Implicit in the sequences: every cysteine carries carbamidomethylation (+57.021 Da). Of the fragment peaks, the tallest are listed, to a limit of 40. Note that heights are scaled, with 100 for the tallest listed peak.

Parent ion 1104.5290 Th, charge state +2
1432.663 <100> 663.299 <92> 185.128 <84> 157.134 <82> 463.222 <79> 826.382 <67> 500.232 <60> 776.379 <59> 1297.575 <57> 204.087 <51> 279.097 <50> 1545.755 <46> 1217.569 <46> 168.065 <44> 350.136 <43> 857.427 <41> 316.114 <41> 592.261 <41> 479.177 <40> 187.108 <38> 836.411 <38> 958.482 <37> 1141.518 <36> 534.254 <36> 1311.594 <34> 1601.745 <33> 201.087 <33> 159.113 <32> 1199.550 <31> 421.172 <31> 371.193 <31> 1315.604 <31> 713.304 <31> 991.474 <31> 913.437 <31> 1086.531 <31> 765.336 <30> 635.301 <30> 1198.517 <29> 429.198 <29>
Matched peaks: 857.427 [y8]; 958.482 [y9 +T]; 1086.531 [y10 +Q]; 1217.569 [y11 +M]; 1432.663 [y13 +SQ]; 1545.755 [y14 +L]; 185.128 [b2 +AL]; 463.222 [b4 +YD]; 534.254 [b5 +A]; 663.299 [b6 +E]; 776.379 [b7 +L]; 991.474 [b9 +SQ]; 1601.745 [b14]; 1199.550 [y11-H2O]; 157.134 [a2]; 635.301 [a6]; 159.113 [int SV-CO]; 187.108 [int SV]; 201.087 [int AE]; 279.097 [int YD]; 316.114 [int DAE]; 350.136 [int YDA]; 429.198 [int DAEL]; 479.177 [int YDAE]
Plausible peptides:
1) ALYDAELSQMQTHISDTSVV (0.99)
Modified residues: none | Formula: C94H150N24O35S | Theoretical neutral mass: 2207.0416 Da | Error: +0.8 ppm | Bonds covered: 10 of 19 | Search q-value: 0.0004 | Precursor neutral mass: 2207.043 Da | Termini: one end was not made by the enzyme

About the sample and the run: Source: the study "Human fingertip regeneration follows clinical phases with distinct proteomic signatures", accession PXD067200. The material is from Homo sapiens. Sample details: material: wound fluid; clinical group: fingertip amputation wound; treatment: silicone finger cap. enzyme=trypsin. MS instrument: Q Exactive HF.